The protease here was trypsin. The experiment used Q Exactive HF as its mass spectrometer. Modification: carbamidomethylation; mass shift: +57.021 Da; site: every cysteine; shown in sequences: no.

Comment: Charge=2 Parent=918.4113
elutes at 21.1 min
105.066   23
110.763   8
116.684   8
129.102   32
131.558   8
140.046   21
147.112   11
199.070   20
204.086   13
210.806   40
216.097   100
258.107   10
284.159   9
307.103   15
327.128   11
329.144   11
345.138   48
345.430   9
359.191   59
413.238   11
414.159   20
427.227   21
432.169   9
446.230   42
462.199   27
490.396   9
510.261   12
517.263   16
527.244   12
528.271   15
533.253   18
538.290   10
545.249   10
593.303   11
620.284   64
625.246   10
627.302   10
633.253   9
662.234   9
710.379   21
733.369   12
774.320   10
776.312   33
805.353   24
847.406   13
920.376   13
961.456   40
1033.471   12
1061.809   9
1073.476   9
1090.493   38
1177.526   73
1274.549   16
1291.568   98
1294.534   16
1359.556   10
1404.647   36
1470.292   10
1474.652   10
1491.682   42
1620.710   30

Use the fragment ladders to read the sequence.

The precursor has m/z 918.4113 and charge 2+, which gives a neutral mass of 1834.808 Da.

Series: y; read from: C-terminus; start: water plus a proton (19.018):
y1 147.112: +128.094 = K
y3 359.191: +212.079 = a gap that could be D + P
y5 533.253: +174.062 = a mass that would fit S + S
y6 620.284: +87.031 = S
y7 733.369: +113.085 = L/I
y8 847.406: +114.037 = N
y9 961.456: +114.050 = N
y10 1090.493: +129.037 = E
y11 1177.526: +87.033 = S
y12 1291.568: +114.042 = N
y13 1404.647: +113.079 = L/I
y14 1491.682: +87.035 = S
y15 1620.710: +129.028 = E
MH+ minus the last y ion: 215.11 = a gap that could be N + T, or Q + S

b series from the N-terminal end, starting value H+ (1.007):
b2 216.097: +215.090 = a gap that could be N + T, or Q + S
b3 345.138: +129.041 = E
b4 432.169: +87.031 = S
b5 545.249: +113.080 = L/I

Partial sequence: {215.090}ESLNSENNLS{174.062}{212.079}K. Any L could be I.

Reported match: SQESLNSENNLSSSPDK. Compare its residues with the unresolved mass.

The gap of 215.090 is SQ, calculated 215.091.
The gap of 174.062 is SS, calculated 174.064.
The gap of 212.079 is PD, calculated 212.080.
Its calculated mass is 1834.818 Da, and the precursor gives 1834.808.

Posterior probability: 0.90
Assigned peaks:
m/z 129.102: y1-H2O
m/z 147.112: y1
m/z 199.070: b2-NH3
m/z 216.097: b2
m/z 258.107: int(QE)
m/z 327.128: b3-H2O
m/z 345.138: b3
m/z 359.191: y3
m/z 414.159: b4-H2O
m/z 432.169: b4
m/z 527.244: b5-H2O
m/z 533.253: y5
m/z 545.249: b5
m/z 620.284: y6
m/z 733.369: y7
m/z 847.406: y8
m/z 961.456: y9
m/z 1073.476: y10-NH3
m/z 1090.493: y10
m/z 1177.526: y11
m/z 1274.549: y12-NH3
m/z 1291.568: y12
m/z 1404.647: y13
m/z 1474.652: y14-NH3
m/z 1491.682: y14
m/z 1620.710: y15